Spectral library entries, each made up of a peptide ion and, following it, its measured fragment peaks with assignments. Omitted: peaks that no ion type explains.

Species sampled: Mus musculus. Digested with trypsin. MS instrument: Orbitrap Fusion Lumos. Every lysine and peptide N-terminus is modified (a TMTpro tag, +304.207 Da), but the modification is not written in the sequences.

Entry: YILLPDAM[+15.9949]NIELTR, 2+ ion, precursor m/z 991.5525
468.277|100 = b1
1111.573|99 = y10-CH4SO
899.495|93 = y8-CH4SO
694.446|92 = b3
581.362|87 = b2
807.529|80 = b4
1337.743|40 = y12-CH4SO
440.283|35 = a1
1224.658|32 = y11-CH4SO
1450.826|31 = y13-CH4SO
1175.572|25 = y10
175.119|23 = y1
305.214|23 = tag ion
963.494|19 = y8
389.251|18 = y3
745.420|14 = y6
553.368|12 = a2
1019.607|11 = b6
666.449|10 = a3
1401.751|7 = y12
1288.647|7 = y11
ID confidence: almost certain, 99%

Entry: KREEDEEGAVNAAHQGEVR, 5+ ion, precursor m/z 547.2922
1865.979|100 = b11
1652.867|99 = b9
725.367|83 = y6
1751.937|58 = b10
588.308|57 = y5
110.071|45 = Imm-H
274.186|39 = y2
460.250|37 = y4
1266.726|30 = b5
1581.833|20 = b8
175.118|17 = y1
981.481|13 = y9
2459.234|10 = b17
867.440|10 = y8
2008.052|10 = b13
403.229|8 = y3
1624.873|7 = a9
2145.112|7 = b14
1937.015|6 = b12
1524.811|5 = b7
266.124|5 = internal-HQ
2273.166|5 = b15
158.092|4 = y1-NH3
1249.697|4 = b5-NH3
1723.941|4 = a10
186.086|4 = internal-NA
ID confidence: almost certain, 99%

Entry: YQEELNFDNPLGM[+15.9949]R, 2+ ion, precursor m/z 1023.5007
639.356|100 = y6-CH4SO
468.276|32 = b1
854.419|27 = b4
1343.639|22 = b8
525.313|21 = y5-CH4SO
725.378|19 = b3
440.282|18 = a1
305.214|17 = tag ion
967.503|16 = b5
1128.576|15 = y10-CH4SO
703.355|14 = y6
596.336|14 = b2
175.118|14 = y1
1081.545|12 = b6
1514.720|11 = y13-CH4SO
1257.618|10 = y11-CH4SO
1457.686|10 = b9
1386.665|9 = y12-CH4SO
901.450|7 = y8-CH4SO
754.380|7 = y7-CH4SO
315.176|6 = y3-CH4SO
826.424|6 = a4
568.340|5 = a2
1228.609|5 = b7
697.381|5 = a3
ID confidence: almost certain, 99%

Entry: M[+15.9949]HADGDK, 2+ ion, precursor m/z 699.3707
451.318|100 = y1
623.366|90 = y3
711.372|85 = b4-CH4SO
883.420|75 = b6-CH4SO
305.213|74 = tag ion
946.487|62 = y6
809.431|62 = y5
738.392|58 = y4
525.307|41 = b2-CH4SO
452.249|40 = b1
596.346|28 = b3-CH4SO
775.371|16 = b4
589.306|14 = b2
660.343|13 = b3
ID confidence: almost certain, 99%

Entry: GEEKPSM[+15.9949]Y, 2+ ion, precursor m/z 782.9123
305.214|100 = tag ion
620.321|90 = b3
1052.621|81 = b4
491.278|58 = b2
750.911|50 = parent-CH4SO++
1024.628|40 = a4
592.326|33 = a3
362.235|31 = b1
881.500|30 = y5-CH4SO
1236.708|26 = b6
1208.717|23 = a6
513.201|21 = y4
463.283|19 = a2
449.203|17 = y4-CH4SO
ID confidence: almost certain, 99%